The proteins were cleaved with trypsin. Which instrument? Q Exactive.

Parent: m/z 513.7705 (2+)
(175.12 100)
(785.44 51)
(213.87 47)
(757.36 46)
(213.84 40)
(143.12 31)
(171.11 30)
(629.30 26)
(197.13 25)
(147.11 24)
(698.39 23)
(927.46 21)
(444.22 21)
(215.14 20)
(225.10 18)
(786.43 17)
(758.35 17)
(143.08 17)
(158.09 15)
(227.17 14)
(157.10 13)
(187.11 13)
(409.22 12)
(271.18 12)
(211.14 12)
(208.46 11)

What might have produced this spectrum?
VGLGANAGPDR (confident)

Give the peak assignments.
157.10 (b2), 158.09 (y1-17), 175.12 (y1), 444.22 (y4), 629.30 (y6), 757.36 (y8), 927.46 (y10)

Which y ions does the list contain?
y1, y4, y6, y8 and y10.

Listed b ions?
b2.

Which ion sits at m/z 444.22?
m/z 444.22: y4, the last 4 residues (GPDR), charge 1+.